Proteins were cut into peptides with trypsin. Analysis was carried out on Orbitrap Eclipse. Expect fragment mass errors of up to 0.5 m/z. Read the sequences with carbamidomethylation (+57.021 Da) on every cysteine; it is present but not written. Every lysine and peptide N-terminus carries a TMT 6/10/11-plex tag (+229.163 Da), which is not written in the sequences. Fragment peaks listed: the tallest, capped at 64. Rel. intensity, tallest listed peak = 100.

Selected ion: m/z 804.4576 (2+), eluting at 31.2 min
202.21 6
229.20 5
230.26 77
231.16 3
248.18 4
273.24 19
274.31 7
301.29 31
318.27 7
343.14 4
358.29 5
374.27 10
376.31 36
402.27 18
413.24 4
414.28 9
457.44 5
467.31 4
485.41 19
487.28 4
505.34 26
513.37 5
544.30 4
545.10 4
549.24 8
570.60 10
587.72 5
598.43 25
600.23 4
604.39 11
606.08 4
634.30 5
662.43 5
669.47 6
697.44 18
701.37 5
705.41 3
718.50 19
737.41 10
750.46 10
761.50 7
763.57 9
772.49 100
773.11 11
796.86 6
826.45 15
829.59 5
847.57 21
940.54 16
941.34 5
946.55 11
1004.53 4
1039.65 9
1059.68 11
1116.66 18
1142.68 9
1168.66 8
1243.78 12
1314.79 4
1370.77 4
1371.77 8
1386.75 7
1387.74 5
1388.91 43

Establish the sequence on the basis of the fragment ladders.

The precursor ion (m/z 804.4576, charge 2+) has a neutral mass of 1606.901 Da.

y ions, from the C-terminus, starting at water plus a proton (19.018):
y1 376.31: +357.29 = K(+229.16)
y2 505.34: +129.03 = E
y3 604.39: +99.05 = V
y4 718.50: +114.11 = N
y5 847.57: +129.07 = E
y6 946.55: +98.98 = V
y7 1059.68: +113.13 = L/I
Remainder from the last y ion to MH+: 548.23 = a gap that could be R + Y, after taking off the terminal +229.16

b series, read from the N-terminus, beginning at a proton (1.007):
b1 301.29: +300.28 = A with the terminal +229.16
b2 402.27: +100.98 = T
b3 549.24: +146.97 = maybe F, or M(+15.99)
b4 662.43: +113.19 = L/I
b5 761.50: +99.07 = V
b7 1004.53: +243.03 = a gap that could be D + Q, or E + N, or G + W, or R + S
End of the b ladder to MH+ - H2O: 585.37 = a stretch of undetermined residues

So far the sequence reads AT<146.97>LVENVEK, with masses in place of the unread parts. L = Leu or Ile.

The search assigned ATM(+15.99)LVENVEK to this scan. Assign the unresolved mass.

- M(+15.99): calculated 147.035, observed 146.97
Peptide mass: 1606.901 Da (calculated).

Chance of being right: 99%
Matched peaks:
- a_1, 273.24
- b_1, 301.29
- y_1-18, 358.29
- a_2, 374.27
- y_1, 376.31
- b_2, 402.27
- y_2-18, 487.28
- y_2, 505.34
- b_3, 549.24
- y_3, 604.39
- b_4, 662.43
- y_4-17, 701.37
- y_4, 718.50
- b_5, 761.50
- y_5-18, 829.59
- y_5, 847.57
- y_6, 946.55
- b_7, 1004.53
- y_7, 1059.68